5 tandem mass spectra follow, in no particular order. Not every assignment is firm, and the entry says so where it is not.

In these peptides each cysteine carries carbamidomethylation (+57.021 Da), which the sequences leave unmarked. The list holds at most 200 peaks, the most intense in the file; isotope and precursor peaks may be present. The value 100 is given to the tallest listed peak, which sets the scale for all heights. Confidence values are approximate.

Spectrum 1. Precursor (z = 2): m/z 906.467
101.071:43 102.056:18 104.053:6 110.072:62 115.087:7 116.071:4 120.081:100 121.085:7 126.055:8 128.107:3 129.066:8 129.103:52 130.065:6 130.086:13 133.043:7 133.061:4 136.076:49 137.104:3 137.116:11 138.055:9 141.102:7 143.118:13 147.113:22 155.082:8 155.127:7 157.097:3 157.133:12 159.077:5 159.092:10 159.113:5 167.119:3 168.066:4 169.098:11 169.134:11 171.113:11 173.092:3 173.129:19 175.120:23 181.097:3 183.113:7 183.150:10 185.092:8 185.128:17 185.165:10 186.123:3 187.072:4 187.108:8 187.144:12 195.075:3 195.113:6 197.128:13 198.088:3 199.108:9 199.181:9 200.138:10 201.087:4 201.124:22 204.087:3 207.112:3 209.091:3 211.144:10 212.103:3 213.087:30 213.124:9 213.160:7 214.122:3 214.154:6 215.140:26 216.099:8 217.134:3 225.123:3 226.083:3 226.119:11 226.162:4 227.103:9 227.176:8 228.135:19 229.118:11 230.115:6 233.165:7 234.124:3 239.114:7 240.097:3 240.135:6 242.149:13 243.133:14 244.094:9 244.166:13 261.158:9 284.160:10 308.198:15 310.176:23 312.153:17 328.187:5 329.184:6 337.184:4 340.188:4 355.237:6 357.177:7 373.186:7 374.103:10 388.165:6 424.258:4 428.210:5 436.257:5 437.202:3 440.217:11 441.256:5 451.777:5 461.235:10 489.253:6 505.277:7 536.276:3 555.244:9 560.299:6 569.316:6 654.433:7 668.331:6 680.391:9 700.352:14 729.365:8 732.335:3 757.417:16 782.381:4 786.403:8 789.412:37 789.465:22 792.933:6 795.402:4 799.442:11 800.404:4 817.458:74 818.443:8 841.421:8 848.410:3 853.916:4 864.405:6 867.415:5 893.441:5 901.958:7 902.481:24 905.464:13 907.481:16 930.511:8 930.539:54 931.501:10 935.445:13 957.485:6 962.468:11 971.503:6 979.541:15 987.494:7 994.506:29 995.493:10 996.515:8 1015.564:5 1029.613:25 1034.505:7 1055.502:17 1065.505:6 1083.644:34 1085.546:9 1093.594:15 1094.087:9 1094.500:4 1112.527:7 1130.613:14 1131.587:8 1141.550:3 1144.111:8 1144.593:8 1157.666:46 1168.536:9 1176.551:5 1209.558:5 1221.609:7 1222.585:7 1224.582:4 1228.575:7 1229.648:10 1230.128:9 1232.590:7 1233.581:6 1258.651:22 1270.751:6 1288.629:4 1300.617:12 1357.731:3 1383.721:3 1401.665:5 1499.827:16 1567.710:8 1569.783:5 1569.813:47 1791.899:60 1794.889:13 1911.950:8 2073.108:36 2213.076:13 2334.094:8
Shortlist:
- ELPDVQDLITQVNAEK - fair
Peaks accounted for: 101.071 -> imm(Q) | 102.056 -> a1 | 129.103 -> y1-H2O | 130.086 -> y1-NH3 | 147.113 -> y1 | 215.140 -> a2 | 225.123 -> b2-H2O | 243.133 -> b2 | 329.184 -> y3-H2O | 340.188 -> b3 | 437.202 -> b4-H2O | 461.235 -> y4 | 536.276 -> b5-H2O | 560.299 -> y5 | 789.412 -> y7 | 893.441 -> b8-NH3 | 902.481 -> y8 | 1015.564 -> y9 | 1130.613 -> y10 | 1258.651 -> y11 | 1357.731 -> y12 | 1569.813 -> y14

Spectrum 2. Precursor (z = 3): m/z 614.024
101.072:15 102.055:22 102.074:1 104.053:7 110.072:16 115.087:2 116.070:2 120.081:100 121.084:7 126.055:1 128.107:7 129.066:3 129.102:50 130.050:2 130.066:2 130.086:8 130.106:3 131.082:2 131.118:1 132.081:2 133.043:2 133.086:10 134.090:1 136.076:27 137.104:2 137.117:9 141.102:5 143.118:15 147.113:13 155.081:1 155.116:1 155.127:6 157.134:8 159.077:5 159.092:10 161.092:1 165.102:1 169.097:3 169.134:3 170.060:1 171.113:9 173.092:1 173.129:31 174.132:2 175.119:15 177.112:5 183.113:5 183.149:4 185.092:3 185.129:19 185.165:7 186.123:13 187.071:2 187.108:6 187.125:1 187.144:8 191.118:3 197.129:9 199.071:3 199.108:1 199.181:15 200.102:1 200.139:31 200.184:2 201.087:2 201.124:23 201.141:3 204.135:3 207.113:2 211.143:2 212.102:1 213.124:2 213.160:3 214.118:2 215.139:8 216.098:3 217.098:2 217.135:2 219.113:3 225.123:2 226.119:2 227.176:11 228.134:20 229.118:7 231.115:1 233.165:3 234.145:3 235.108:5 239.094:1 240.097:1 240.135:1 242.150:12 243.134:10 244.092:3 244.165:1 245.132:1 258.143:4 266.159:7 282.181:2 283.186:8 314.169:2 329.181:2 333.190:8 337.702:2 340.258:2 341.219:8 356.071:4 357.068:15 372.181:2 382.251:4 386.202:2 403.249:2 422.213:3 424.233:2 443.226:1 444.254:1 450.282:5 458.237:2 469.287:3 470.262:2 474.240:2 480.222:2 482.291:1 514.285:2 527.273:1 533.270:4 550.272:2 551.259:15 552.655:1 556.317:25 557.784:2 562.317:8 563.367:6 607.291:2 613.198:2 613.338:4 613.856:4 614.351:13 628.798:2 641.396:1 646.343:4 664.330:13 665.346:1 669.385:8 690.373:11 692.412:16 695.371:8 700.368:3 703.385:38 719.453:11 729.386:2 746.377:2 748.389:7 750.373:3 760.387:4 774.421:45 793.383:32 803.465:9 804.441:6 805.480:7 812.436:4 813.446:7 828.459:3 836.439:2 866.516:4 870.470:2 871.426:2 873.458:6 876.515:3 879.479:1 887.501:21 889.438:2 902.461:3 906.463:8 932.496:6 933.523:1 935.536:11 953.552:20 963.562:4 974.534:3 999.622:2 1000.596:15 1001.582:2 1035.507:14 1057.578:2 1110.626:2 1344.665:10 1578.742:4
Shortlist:
- K[+8.0142]LVGLEAFSLAFSSVQK[+8.0142] - firm
Protein's organism: Gallus gallus
Peaks accounted for: 101.072 -> imm(Q) | 102.055 -> imm(E) | 102.074 -> imm(Q) isotope | 120.081 -> imm(F) | 121.084 -> imm(F) isotope | 137.117 -> y1-H2O | 155.127 -> y1 | 266.159 -> y2-NH3 | 283.186 -> y2 | 314.169 -> LEA internal | 382.251 -> y3 | 444.254 -> y8^2 | 469.287 -> y4 | 556.317 -> y5 | 703.385 -> y6 | 719.453 -> b7 | 774.421 -> y7 | 866.516 -> b8 | 870.470 -> y8-NH3 | 887.501 -> y8 | 935.536 -> b9-H2O | 953.552 -> b9 | 974.534 -> y9

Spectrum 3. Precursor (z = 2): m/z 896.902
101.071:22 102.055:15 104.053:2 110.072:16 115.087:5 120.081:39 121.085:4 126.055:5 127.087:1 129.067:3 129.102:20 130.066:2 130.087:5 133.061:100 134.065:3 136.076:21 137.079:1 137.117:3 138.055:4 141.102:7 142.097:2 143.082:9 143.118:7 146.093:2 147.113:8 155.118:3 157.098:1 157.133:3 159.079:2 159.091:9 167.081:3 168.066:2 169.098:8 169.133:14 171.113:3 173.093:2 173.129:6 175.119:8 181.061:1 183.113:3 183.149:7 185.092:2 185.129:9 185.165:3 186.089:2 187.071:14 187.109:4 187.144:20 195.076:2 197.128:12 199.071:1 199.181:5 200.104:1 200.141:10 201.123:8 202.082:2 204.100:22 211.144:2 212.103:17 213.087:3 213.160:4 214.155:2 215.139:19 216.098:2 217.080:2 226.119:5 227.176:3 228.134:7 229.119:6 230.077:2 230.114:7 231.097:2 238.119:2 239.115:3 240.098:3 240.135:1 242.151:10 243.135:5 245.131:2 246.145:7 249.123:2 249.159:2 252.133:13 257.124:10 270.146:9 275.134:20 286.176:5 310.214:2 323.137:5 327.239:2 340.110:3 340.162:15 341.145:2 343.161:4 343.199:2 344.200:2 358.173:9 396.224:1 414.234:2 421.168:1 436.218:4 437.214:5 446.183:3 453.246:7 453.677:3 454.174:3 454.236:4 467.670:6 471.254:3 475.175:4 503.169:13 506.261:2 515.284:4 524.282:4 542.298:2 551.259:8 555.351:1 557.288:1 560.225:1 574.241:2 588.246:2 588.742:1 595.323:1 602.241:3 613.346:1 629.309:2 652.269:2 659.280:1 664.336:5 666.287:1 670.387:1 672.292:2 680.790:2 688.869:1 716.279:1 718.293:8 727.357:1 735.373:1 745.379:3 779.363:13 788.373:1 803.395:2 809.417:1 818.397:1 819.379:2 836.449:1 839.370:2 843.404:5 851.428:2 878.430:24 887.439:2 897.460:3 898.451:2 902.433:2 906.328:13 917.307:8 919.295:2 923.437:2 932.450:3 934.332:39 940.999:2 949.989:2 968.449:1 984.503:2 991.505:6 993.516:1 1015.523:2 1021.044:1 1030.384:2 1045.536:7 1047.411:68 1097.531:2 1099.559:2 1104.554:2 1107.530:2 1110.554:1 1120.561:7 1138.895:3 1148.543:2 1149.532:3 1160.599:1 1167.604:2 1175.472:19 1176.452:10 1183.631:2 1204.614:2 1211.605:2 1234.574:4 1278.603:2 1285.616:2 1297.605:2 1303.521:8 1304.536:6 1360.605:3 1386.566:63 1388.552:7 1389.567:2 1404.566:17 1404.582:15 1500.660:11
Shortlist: unknown

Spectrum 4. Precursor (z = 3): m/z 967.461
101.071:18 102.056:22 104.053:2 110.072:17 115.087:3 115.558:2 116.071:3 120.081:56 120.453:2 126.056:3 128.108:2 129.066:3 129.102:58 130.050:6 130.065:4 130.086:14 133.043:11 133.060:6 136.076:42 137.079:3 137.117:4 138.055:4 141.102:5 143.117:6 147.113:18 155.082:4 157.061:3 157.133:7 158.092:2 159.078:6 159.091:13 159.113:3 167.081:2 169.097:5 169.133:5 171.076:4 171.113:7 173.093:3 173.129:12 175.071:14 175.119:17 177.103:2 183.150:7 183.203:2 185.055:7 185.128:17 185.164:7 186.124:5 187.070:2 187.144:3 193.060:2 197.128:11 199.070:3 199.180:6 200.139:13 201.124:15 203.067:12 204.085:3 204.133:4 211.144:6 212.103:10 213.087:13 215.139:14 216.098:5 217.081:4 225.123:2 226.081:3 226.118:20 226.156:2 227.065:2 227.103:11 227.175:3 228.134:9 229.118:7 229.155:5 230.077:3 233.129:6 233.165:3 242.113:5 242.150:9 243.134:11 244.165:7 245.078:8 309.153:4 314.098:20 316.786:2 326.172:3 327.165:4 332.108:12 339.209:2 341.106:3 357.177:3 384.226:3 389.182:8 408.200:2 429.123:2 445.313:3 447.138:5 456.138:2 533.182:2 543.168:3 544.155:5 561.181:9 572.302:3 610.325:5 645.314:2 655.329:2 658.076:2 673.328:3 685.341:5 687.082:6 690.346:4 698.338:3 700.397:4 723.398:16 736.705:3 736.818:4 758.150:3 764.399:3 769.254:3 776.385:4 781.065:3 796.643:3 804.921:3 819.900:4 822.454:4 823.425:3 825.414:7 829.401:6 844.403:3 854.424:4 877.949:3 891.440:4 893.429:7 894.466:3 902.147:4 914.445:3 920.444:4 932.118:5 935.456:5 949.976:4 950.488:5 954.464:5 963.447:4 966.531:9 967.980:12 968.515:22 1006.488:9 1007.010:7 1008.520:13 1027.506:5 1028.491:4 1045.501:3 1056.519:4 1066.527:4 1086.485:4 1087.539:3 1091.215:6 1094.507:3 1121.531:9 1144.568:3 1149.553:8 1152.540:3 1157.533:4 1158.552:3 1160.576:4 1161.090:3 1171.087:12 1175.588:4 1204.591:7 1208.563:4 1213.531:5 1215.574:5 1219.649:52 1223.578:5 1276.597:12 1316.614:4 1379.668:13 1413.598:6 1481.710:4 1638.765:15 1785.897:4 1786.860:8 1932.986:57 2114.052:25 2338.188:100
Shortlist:
- DSEDNPQTLLFSATCPNWVYDVAKK with an M+2 precursor - good
Protein's organism: Gallus gallus
Peaks accounted for: 101.071 -> imm(Q) | 102.056 -> imm(E) | 120.081 -> imm(F) | 129.102 -> y1-H2O | 130.086 -> y1-NH3 | 133.043 -> imm(C(cam)) | 136.076 -> imm(Y) | 137.079 -> imm(Y) isotope | 147.113 -> y1 | 159.091 -> imm(W) | 175.071 -> a2 | 185.055 -> b2-H2O | 203.067 -> b2 | 309.153 -> PQT-H2O internal | 314.098 -> b3-H2O | 327.165 -> PQT internal | 332.108 -> b3 | 429.123 -> b4-H2O | 445.313 -> y4 | 447.138 -> b4 | 533.182 -> a5 | 543.168 -> b5-H2O | 544.155 -> b5-NH3 | 561.181 -> b5 | 610.325 -> y10^2 | 690.346 -> y11^2 | 700.397 -> PQTLLF internal | 723.398 -> y6 | 769.254 -> b7-NH3 | 776.385 -> y13^2 | 819.900 -> y14^2 | 893.429 -> y15^2 | 949.976 -> y16^2 | 1160.576 -> y20-H2O^2 | 1219.649 -> y10 | 1379.668 -> y11 | 1638.765 -> y14 | 1785.897 -> y15 | 2338.188 -> y20

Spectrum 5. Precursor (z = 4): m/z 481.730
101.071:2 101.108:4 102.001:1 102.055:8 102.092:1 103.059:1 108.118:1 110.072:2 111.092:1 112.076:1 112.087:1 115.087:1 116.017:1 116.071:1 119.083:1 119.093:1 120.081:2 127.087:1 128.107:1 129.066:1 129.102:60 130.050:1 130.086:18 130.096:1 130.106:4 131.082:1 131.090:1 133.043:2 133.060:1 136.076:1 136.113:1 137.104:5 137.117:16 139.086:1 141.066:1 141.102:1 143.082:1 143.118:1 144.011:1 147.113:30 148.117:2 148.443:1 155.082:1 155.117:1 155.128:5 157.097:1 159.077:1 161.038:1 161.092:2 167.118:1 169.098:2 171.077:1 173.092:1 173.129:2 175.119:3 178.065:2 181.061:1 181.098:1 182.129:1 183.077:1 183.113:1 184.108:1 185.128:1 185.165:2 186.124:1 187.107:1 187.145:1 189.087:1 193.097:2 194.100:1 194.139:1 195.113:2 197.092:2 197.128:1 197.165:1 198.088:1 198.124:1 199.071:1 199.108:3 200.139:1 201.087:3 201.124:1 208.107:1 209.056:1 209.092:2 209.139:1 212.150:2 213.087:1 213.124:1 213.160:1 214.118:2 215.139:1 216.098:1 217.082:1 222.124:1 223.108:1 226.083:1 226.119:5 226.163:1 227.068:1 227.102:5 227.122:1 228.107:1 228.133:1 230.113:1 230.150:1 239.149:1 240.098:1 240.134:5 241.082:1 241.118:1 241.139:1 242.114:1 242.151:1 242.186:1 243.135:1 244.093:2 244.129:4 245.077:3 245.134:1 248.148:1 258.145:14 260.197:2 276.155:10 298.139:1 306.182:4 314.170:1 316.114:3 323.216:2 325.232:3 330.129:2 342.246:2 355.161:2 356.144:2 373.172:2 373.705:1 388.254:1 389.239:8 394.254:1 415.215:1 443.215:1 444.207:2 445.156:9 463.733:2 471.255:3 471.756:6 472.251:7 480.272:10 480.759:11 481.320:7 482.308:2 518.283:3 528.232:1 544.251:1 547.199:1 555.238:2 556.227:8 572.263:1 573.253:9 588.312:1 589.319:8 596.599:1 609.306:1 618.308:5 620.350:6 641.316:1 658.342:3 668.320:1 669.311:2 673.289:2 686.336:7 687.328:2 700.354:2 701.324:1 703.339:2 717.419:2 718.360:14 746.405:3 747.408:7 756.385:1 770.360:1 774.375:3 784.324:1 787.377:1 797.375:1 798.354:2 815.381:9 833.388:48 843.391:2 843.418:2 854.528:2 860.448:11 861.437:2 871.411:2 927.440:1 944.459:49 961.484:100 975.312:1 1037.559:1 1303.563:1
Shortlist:
- K[+8.0142]CEDR[+10.0083]CEDGK[+8.0142]PEAPAK[+8.0142] - speculative
Peaks accounted for: 102.055 -> imm(E) | 103.059 -> imm(E) isotope | 133.043 -> imm(C(cam)) | 137.117 -> y1-H2O | 155.128 -> y1 | 209.139 -> y2-NH3 | 226.163 -> y2 | 323.216 -> y3 | 394.254 -> y4 | 556.227 -> b8^2 | 596.599 -> y15^3 | 620.350 -> y6

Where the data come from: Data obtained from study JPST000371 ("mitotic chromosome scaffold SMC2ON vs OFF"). The sample was prepared from Gallus gallus. Cleavage enzyme: trypsin. Acquisition instrument: LTQ Orbitrap Velos.